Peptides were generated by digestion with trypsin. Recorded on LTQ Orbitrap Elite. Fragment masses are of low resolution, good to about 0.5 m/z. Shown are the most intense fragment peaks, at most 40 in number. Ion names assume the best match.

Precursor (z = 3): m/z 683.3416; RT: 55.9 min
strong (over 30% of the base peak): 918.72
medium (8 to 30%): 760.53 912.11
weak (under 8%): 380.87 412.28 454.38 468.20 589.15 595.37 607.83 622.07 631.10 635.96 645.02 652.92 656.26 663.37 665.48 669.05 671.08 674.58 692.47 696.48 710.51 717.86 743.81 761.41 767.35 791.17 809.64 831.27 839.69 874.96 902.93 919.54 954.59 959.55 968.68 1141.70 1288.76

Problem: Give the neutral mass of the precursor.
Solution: That works out to 2047.003 Da: (m/z − 1.00728) × 3.

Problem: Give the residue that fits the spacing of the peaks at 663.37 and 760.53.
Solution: Gap 97.16: proline (P), residue mass 97.05.

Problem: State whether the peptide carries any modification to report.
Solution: Yes, specifically oxidation on M15.

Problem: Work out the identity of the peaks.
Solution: 380.87 y6(2+), 454.38 y7(2+), 645.02 b11(2+), 652.92 y10(2+), 663.37 y5, 760.53 y6, 761.41 y6 isotope, 839.69 y13(2+), 874.96 y14(2+), 918.72 y15(2+), 1141.70 b10, 1288.76 b11

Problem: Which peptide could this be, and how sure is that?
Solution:
#1 LVSADEEHIFFPVLM(ox)ER | secure, 99%

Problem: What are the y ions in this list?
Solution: y5, y6, y7, y10, y13, y14 and y15.

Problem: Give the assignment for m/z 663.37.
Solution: The peak at m/z 663.37 comes from y5, that is, the last 5 residues (VLMER), charge 1+.